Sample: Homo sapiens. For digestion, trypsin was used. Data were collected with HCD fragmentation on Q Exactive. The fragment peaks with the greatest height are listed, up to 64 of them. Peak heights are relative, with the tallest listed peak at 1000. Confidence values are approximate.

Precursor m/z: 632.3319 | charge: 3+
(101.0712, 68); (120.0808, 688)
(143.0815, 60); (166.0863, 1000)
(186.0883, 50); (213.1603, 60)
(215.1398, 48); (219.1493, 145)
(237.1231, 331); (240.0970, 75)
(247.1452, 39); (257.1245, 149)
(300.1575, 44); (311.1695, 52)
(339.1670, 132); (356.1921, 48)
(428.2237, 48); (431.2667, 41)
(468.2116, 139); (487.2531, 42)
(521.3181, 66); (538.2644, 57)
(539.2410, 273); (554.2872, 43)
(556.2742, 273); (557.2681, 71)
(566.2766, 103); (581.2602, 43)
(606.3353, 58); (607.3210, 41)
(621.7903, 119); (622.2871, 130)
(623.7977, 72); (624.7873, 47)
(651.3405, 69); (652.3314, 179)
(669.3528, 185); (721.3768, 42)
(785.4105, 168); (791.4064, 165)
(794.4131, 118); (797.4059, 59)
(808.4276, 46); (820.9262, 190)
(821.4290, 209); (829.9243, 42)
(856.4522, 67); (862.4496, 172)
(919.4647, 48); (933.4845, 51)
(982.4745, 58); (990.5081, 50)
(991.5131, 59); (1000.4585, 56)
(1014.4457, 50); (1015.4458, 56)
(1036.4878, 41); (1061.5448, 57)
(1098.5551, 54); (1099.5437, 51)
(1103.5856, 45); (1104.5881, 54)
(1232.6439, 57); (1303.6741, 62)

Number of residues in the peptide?
Its length is 17 residues.

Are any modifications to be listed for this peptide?
No modifications to list.

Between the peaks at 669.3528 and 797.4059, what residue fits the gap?
Gap 128.0531: glutamine (Q), residue mass 128.0586.

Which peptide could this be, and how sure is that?
QQVEALQGQVQHLQAAF
Conf.: 0.99

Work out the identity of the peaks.
y1 (166.0863), y2 (237.1231), y10 (1098.5551), b2 (257.1245), b3 (356.1921), b5 (556.2742), b6 (669.3528), b7 (797.4059), b14++ (794.4131), b15++ (829.9243), b2-NH3 (240.0970), b3-NH3 (339.1670), b4-NH3 (468.2116), b5-H2O (538.2644), b5-NH3 (539.2410), b6-H2O (651.3405), b6-NH3 (652.3314), b13-H2O++ (721.3768), b14-H2O++ (785.4105), b15-H2O++ (820.9262), b15-NH3++ (821.4290), b16-H2O++ (856.4522), a1 (101.0712), int(AA) (143.0815), int(QG) (186.0883), immonium F (120.0808)

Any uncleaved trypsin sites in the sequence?
None were missed.

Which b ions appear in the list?
b2, b3, b5, b6, b7, b14 and b15.

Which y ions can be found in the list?
y1, y2 and y10.

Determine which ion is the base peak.
That peak, m/z 166.0863, is y1: the last residue (F), charge 1+.